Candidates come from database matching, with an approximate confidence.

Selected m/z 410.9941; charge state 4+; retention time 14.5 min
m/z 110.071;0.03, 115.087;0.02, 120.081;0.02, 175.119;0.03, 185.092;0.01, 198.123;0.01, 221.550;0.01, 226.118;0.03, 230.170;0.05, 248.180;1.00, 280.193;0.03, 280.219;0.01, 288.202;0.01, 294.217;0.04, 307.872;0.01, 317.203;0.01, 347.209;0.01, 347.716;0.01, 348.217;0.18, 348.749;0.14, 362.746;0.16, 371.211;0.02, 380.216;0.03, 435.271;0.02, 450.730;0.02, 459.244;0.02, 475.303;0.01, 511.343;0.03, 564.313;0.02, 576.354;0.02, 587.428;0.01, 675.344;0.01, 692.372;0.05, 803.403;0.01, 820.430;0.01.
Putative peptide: [+229.1629]-K[+229.1629]HPQQEFIR (highly likely)
Calculated mass: 1639.9564 Da | Intensity explained: 25% | Bond coverage: 8 of 8 | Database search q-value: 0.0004 | From protein: ATP-dependent Clp protease ATP-binding subunit ClpX (clpX, A0A6P1ZF81) | Species: Oceanidesulfovibrio marinus | Observed mass: 1639.947 Da | Stretches of unproven order: none
Peak labels: 110.071 [immonium H]; 120.081 [immonium F]; 175.119 [y1]; 230.170 [tag ion]; 288.202 [y2]; 294.217 [b1^2]; 317.203 [b4^3]; 362.746 [b2^2]; 435.271 [y3]; 450.730 [y7-NH3^2]; 459.244 [y7^2]; 475.303 [b4^2]; 564.313 [y4]; 587.428 [b1]; 675.344 [y5-NH3]; 692.372 [y5]; 803.403 [y6-NH3]; 820.430 [y6]

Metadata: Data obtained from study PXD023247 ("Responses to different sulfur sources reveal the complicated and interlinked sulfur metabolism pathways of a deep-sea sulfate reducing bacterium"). Derived from Oceanidesulfovibrio marinus. Conditions of this sample: run type: fraction series; strain: CS1; material: cells. Digested with trypsin. The spectra come from Q Exactive Plus, and fragmentation was by HCD.